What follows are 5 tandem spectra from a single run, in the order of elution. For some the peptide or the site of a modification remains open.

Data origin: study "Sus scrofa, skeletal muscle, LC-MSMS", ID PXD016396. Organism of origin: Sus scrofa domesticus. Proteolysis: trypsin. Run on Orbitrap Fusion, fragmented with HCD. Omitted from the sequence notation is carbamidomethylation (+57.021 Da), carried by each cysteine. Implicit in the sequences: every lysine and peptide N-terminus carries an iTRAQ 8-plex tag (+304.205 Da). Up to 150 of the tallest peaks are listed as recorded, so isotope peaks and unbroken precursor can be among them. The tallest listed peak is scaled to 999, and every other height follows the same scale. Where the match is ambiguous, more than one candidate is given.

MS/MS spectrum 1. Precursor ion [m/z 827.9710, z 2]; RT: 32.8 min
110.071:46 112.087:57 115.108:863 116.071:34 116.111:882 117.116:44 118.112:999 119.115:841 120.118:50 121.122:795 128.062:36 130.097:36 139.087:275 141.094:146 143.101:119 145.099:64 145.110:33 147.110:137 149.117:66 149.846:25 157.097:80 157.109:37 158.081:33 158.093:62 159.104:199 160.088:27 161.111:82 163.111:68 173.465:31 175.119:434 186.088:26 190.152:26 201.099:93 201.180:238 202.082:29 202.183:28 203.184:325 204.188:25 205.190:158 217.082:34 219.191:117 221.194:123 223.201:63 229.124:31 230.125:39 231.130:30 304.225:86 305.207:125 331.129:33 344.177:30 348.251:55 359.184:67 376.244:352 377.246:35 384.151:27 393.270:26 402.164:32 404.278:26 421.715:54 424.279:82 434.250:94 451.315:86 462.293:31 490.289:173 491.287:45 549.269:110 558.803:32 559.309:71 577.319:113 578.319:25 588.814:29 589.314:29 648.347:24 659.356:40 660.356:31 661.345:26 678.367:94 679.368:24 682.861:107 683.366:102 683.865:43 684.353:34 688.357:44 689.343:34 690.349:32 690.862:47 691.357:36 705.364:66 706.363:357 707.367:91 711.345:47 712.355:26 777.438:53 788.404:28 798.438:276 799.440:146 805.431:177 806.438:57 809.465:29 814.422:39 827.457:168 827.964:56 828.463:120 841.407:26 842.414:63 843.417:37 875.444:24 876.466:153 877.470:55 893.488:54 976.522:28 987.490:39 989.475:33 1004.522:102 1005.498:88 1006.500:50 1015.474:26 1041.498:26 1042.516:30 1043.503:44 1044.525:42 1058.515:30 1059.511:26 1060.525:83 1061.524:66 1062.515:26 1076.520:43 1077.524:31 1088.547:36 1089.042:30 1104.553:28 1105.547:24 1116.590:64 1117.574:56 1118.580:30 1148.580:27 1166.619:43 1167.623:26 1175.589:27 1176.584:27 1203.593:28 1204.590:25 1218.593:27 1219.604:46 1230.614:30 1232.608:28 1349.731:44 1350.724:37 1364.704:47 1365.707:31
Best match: EDVGHYVVK selected as M+1
Assignment confidence: moderate
Precursor neutral mass: 1653.927 Da (M+1 peak)
Labelled peaks:
110.071  H immonium
115.108  tag reporter
116.111  tag reporter
117.116  tag reporter
118.112  tag reporter
119.115  tag reporter
120.118  tag reporter
121.122  tag reporter
421.715  b5²⁺
434.250  b1
451.315  y1
549.269  b2
648.347  b3
705.364  b4
706.363  b4 M+1
707.367  b4 M+2
842.414  b5
843.417  b5 M+1
987.490  b6-H2O
1005.498  b6
1006.500  b6 M+1
1104.553  b7
1105.547  b7 M+1

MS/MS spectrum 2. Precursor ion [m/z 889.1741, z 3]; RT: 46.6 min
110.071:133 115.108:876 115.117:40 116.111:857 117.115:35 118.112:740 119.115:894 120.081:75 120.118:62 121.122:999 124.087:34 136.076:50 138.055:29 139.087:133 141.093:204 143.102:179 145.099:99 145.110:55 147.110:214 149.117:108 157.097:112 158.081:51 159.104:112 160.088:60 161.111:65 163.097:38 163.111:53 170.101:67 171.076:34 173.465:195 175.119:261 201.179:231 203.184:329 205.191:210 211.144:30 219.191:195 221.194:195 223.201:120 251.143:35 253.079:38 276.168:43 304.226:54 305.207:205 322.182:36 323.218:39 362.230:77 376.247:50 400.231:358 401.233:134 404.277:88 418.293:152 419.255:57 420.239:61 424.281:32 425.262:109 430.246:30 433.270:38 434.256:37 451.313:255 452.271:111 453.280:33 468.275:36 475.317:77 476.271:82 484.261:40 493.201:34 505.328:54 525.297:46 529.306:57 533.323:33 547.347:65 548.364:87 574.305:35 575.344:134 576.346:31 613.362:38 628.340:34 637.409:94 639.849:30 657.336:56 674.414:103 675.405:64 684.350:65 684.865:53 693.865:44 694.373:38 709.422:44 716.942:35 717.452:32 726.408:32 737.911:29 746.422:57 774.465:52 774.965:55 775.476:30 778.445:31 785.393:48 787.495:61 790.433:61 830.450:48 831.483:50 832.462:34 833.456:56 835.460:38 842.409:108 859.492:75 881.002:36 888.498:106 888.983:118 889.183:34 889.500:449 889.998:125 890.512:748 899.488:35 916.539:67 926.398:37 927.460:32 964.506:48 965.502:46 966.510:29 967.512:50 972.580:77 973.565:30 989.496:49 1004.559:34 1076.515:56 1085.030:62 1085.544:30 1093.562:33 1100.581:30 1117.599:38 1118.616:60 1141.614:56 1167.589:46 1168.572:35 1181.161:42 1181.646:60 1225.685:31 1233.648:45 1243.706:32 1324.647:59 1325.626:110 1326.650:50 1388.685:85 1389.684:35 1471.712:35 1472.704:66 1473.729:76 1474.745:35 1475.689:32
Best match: NGVVLESN[+0.9840]DKYTVSVK
Assignment confidence: moderate
Close rivals: NGVVLESNDKYTVSVK selected as M+1, very weak
The 1 Da shift has two readings: isotope or deamidation.
Precursor neutral mass: 2664.500 Da
Labelled peaks for the first candidate:
115.108  tag reporter
115.117  tag reporter
116.111  tag reporter
117.115  tag reporter
118.112  tag reporter
119.115  tag reporter
120.118  tag reporter
121.122  tag reporter
136.076  Y immonium
419.255  b1
451.313  y1
476.271  b2
547.347  a3
575.344  b3
576.346  b3 M+1
637.409  y3
674.414  b4
716.942  y7²⁺
774.465  y8²⁺
774.965  y8²⁺ M+1
787.495  b5
833.456  b10²⁺
916.539  b6
1100.581  b8-H2O
1118.616  b8
1233.648  b9

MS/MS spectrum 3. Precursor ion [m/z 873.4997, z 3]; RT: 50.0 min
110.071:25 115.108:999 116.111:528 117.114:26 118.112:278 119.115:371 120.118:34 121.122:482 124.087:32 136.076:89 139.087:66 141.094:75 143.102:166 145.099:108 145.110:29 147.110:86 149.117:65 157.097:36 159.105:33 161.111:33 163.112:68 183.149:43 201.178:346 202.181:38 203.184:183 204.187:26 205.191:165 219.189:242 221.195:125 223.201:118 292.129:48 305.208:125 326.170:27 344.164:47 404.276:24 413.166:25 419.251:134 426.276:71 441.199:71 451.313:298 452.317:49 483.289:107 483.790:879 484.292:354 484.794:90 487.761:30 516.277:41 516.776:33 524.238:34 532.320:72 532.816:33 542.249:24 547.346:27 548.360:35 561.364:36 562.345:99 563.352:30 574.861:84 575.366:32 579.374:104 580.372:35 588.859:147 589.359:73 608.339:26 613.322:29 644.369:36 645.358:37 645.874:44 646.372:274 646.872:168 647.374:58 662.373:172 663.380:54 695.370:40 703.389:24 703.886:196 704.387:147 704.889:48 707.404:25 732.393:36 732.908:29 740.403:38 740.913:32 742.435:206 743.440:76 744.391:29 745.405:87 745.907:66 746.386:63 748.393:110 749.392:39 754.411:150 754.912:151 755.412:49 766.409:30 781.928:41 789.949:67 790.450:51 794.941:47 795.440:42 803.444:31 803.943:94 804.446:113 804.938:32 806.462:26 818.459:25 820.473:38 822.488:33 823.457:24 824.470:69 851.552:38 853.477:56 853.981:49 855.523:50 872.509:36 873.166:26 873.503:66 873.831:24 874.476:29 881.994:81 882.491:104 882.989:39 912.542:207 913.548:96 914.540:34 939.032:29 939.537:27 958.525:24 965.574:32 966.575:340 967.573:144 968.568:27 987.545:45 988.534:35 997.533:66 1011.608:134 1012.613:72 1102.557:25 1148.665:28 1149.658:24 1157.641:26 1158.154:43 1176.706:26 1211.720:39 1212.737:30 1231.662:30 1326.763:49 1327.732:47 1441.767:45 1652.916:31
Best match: NKDPLN[+0.9840]DTVVGLYQK selected as M+1
Assignment confidence: strong
Chemical formula: C96[13C]21H193N28[15N]3O35
Monoisotopic mass: 2616.4891 Da
Backbone bonds with an ion: 14 of 14
Precursor neutral mass: 2617.477 Da (M+1 peak)
Labelled peaks:
115.108  tag reporter
116.111  tag reporter
117.114  tag reporter
118.112  tag reporter
119.115  tag reporter
120.118  tag reporter
121.122  tag reporter
136.076  Y immonium
157.097  internal-VG
292.129  internal-YQ
305.208  cleaved tag
326.170  internal-DPL
419.251  b1
426.276  b2²⁺
441.199  internal-DPLN[+0.9840]
451.313  y1
452.317  y1 M+1
483.790  b3²⁺
484.292  b3²⁺ M+1
484.794  b3²⁺ M+2
532.320  b4²⁺
561.364  y2-H2O
562.345  y2-NH3
563.352  y2-NH3 M+1
579.374  y2
580.372  y2 M+1
588.859  b5²⁺
589.359  b5²⁺ M+1
646.372  b6²⁺
646.872  b6²⁺ M+1
647.374  b6²⁺ M+2
695.370  b7-NH3²⁺
703.886  b7²⁺
704.387  b7²⁺ M+1
704.889  b7²⁺ M+2
742.435  y3
743.440  y3 M+1
745.405  b8-H2O²⁺
745.907  b8-H2O²⁺ M+1
754.411  b8²⁺
754.912  b8²⁺ M+1
755.412  b8²⁺ M+2
794.941  b9-H2O²⁺
795.440  b9-H2O²⁺ M+1
803.943  b9²⁺
804.446  b9²⁺ M+1
851.552  b2
853.477  b10²⁺
853.981  b10²⁺ M+1
855.523  y4
873.166  prec³⁺
873.503  prec³⁺ M+1
873.831  prec³⁺ M+2
881.994  b11²⁺
882.491  b11²⁺ M+1
882.989  b11²⁺ M+2
912.542  y5
913.548  y5 M+1
966.575  b3
967.573  b3 M+1
968.568  b3 M+2
1011.608  y6
1012.613  y6 M+1
1176.706  b5
1211.720  y8
1326.763  y9
1441.767  y10

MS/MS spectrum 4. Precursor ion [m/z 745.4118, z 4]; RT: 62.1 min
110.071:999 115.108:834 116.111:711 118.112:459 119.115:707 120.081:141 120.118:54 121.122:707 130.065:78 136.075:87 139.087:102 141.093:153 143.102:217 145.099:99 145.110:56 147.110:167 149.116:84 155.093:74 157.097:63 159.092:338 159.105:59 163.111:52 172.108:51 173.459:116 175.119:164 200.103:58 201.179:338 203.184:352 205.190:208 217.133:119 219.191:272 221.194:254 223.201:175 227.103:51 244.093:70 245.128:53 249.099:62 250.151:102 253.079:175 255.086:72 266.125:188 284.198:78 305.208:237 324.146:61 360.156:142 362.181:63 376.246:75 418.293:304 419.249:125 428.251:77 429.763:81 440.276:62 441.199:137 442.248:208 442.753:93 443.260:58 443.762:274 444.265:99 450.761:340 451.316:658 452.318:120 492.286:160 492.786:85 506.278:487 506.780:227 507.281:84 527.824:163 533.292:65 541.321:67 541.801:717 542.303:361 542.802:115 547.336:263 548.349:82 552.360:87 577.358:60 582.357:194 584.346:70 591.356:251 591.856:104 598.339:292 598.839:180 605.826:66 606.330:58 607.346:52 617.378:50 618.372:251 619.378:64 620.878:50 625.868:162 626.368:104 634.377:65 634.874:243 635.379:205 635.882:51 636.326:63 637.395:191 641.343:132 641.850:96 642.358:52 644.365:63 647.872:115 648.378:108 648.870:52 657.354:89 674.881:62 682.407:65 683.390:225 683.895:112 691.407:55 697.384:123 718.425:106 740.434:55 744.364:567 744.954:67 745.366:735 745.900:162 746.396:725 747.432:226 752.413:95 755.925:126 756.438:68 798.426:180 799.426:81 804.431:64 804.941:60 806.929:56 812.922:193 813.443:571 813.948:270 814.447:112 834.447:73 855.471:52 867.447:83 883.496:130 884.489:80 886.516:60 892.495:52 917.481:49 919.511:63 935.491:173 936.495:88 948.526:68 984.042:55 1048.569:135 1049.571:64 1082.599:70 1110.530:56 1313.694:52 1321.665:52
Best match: LEAQHQALVALWHQLHTDMK selected as M+1
Assignment confidence: very strong
Chemical formula: C120[13C]14H213N37[15N]2O35S
Monoisotopic mass: 2976.6217 Da
Backbone bonds with an ion: 16 of 19
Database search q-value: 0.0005
Precursor neutral mass: 2977.618 Da (M+1 peak)
Labelled peaks:
110.071  H immonium
115.108  tag reporter
116.111  tag reporter
118.112  tag reporter
119.115  tag reporter
120.118  tag reporter
121.122  tag reporter
159.092  W immonium
284.198  internal-ALV
418.293  b1
442.248  b5²⁺
442.753  b5²⁺ M+1
451.316  y1
452.318  y1 M+1
506.278  b6²⁺
506.780  b6²⁺ M+1
507.281  b6²⁺ M+2
541.801  b7²⁺
542.303  b7²⁺ M+1
542.802  b7²⁺ M+2
547.336  b2
582.357  y2
598.339  b8²⁺
598.839  b8²⁺ M+1
618.372  b3
619.378  b3 M+1
647.872  b9²⁺
648.378  b9²⁺ M+1
657.354  y8²⁺
674.881  b10-NH3²⁺
683.390  b10²⁺
683.895  b10²⁺ M+1
697.384  y3
798.426  y4
799.426  y4 M+1
806.929  y10²⁺
883.496  b5
892.495  b13-H2O²⁺
917.481  y5-H2O
935.491  y5
936.495  y5 M+1
948.526  y13²⁺
984.042  y14²⁺
1048.569  y6
1049.571  y6 M+1
1082.599  b7
1313.694  y8

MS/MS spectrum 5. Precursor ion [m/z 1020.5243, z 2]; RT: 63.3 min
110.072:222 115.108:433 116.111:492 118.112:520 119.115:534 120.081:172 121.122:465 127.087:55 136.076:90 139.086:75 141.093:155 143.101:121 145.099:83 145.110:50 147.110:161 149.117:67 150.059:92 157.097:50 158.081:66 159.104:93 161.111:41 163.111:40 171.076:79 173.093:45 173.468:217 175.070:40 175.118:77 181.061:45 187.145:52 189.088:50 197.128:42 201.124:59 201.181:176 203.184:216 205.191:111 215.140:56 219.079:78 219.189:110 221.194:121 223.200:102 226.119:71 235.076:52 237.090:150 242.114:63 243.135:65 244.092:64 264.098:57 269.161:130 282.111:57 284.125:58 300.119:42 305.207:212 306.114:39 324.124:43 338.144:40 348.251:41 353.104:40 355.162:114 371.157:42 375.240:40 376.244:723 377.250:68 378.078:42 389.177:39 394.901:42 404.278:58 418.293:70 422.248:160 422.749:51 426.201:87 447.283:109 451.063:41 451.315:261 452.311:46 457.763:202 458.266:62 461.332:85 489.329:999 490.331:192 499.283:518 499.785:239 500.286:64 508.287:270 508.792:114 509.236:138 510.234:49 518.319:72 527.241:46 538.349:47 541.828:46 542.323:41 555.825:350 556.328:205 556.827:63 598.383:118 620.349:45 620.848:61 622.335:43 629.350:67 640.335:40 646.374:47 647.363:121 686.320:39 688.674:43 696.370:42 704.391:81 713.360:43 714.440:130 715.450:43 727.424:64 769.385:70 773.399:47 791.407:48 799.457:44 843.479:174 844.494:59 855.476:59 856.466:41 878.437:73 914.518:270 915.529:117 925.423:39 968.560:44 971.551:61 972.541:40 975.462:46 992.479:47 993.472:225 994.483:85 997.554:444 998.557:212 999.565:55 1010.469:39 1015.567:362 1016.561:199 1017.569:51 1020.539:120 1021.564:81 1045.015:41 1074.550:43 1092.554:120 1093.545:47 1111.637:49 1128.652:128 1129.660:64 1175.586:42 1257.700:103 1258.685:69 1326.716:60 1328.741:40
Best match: ALPQEATIESTAISSSM
Assignment confidence: very strong
Chemical formula: C79[13C]7H146N21[15N]O32S
Monoisotopic mass: 2039.0399 Da
Precursor mass error: -2.9 ppm
Backbone bonds with an ion: 11 of 16
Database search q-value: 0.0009
Precursor neutral mass: 2039.034 Da
Labelled peaks:
115.108  tag reporter
116.111  tag reporter
118.112  tag reporter
119.115  tag reporter
121.122  tag reporter
150.059  y1
219.079  y2-H2O
237.090  y2
306.114  y3-H2O
324.124  y3
348.251  a1
355.162  internal-PQE
376.244  b1
377.250  b1 M+1
461.332  a2
489.329  b2
490.331  b2 M+1
527.241  internal-PQEAT
714.440  b4
843.479  b5
914.518  b6
915.529  b6 M+1
997.554  b7-H2O
998.557  b7-H2O M+1
999.565  b7-H2O M+2
1015.567  b7
1016.561  b7 M+1
1017.569  b7 M+2
1111.637  b8-NH3
1128.652  b8
1129.660  b8 M+1
1257.700  b9
1326.716  b10-H2O